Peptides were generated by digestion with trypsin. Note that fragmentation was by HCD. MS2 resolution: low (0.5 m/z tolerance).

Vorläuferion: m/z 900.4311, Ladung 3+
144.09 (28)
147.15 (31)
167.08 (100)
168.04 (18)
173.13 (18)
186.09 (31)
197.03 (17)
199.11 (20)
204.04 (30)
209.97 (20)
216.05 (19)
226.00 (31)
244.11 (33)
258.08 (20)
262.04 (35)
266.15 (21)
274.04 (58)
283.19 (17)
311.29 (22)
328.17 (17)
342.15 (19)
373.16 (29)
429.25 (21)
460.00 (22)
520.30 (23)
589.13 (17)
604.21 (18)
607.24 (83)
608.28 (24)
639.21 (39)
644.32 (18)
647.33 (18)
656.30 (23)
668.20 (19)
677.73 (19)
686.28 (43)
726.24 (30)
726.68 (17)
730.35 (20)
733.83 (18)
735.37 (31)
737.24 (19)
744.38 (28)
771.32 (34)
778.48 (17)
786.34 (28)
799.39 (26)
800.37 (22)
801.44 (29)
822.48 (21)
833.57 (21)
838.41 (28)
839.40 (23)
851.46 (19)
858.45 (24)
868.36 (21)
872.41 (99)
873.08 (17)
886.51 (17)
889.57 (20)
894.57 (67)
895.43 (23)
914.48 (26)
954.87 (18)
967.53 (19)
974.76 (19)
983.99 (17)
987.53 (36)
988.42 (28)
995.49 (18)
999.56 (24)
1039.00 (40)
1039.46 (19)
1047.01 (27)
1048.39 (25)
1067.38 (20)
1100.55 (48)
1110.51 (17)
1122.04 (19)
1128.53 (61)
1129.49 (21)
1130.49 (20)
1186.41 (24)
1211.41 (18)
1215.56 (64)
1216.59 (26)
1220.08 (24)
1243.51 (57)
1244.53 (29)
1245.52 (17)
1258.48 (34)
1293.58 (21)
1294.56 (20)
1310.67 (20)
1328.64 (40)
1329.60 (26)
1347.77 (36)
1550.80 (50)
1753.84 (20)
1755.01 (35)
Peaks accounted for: y1 (147.15), y2 (262.04), y4 (520.30), y5 (607.24), y6 (735.37), y7 (872.41), y8 (987.53), y9 (1100.55), y10 (1215.56), y11 (1328.64), y13++ (786.34), y21++ (1293.58), b6 (799.39), b7 (886.51), b8 (999.56), b9 (1128.53), b10 (1243.51), b11++ (686.28), b15++ (914.48), b17++ (1047.01), b20++ (1220.08), y2-H2O (244.11), y3-H2O (373.16), y11-H2O (1310.67), b5-H2O (644.32), b7-H2O (868.36), b9-H2O (1110.51), b12-H2O++ (733.83), a2 (173.13), a7 (858.45), prec-H2O+++ (894.57), y5 M+1 (608.28), y8 M+1 (988.42), b9 M+1 (1129.49), y10 M+1 (1216.59), b10 M+1 (1244.53), y11 M+1 (1329.60)
Interpretation: LSQE(+57.02)FHSLEDKLDLDHKSEEDK (0.45) or LSQEFH(+57.02)SLEDKLDLDHKSEEDK (0.40)
Precursor neutral mass: 2698.271 Da